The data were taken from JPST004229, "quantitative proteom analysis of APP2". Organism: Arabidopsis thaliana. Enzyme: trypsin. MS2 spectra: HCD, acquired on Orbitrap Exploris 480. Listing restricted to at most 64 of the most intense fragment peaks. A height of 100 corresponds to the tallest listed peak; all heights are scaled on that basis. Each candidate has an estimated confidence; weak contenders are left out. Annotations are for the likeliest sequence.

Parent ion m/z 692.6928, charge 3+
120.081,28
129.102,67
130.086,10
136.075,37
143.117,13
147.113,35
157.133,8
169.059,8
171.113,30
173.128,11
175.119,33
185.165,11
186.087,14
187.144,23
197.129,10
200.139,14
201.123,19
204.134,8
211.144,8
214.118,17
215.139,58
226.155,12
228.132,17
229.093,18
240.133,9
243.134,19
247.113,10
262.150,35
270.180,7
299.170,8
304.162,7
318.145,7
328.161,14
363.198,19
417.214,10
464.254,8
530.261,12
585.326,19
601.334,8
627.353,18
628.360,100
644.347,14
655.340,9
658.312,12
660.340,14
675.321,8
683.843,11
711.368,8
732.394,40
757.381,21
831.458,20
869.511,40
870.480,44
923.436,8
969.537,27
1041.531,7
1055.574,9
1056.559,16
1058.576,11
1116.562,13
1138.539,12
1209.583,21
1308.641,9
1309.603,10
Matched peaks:
147.11 → y1 +K
1138.54 → y10
1209.58 → y11 +A
1308.64 → y12 +V
711.37 → y13^2+ +L
243.13 → b2 +IE
655.34 → b6
129.10 → y1-H2O
130.09 → y1-NH3
215.14 → a2
Possible identities: {"IENANILVANTAM[Oxidation]DTDKVK": 0.90}
Chemical formula: C87H150N24O32S; Calculated mass: 2075.0569 Da; Error: -0.1 ppm; Intensity explained: 21%; Bonds covered: 6 of 18; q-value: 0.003; Protein: T-complex protein 1 subunit beta (CCT2, Q940P8); Protein's organism: Arabidopsis thaliana; Measured neutral mass: 2075.057 Da
Probably co-isolated: AVVM[Oxidation]VIVQPEER (2+, m/z 693.38): b2 171.11, y1 175.12, b3 270.18, y2 304.16, b4 417.21, y5 658.31, y6 757.38, y8 969.54